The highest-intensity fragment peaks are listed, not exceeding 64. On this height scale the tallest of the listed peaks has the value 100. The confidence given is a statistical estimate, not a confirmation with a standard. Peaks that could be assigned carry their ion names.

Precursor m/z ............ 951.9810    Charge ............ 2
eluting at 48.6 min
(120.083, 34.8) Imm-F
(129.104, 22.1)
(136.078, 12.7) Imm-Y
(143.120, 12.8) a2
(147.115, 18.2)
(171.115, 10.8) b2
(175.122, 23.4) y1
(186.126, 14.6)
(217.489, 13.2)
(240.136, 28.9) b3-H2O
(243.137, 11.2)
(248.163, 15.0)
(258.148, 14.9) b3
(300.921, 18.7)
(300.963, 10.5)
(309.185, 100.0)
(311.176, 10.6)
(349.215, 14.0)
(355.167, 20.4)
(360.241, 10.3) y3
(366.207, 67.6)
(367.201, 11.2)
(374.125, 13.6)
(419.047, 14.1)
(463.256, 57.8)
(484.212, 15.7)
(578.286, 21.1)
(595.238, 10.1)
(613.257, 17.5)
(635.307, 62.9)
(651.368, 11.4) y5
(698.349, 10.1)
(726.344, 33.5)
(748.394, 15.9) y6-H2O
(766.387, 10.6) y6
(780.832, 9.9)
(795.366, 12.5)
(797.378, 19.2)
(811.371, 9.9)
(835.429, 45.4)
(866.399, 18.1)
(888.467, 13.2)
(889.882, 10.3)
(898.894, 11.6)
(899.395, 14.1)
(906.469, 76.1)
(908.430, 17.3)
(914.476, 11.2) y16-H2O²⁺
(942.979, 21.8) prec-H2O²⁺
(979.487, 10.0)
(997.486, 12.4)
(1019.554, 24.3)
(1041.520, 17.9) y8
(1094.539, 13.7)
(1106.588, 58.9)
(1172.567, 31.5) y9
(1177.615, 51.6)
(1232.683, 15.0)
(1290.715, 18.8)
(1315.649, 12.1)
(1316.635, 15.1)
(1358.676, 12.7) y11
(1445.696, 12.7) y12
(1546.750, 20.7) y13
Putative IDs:
#1 GISVTSSVMQFDYQGKR (highly likely)
Modified residues: none
Theoretical neutral mass: 1901.9305 Da
Precursor error: +8.9 ppm
Backbone bonds with an ion: 11 of 16
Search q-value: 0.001
Protein match: Peptide chain release factor 3 (prfC, A0AAW9K0V8)
Organism: Carnobacterium maltaromaticum
Measured neutral mass: 1901.947 Da

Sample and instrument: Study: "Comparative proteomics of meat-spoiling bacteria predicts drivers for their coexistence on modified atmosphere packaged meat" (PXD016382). Cleaved with trypsin. MS2 spectra: HCD, acquired on Q Exactive HF-X.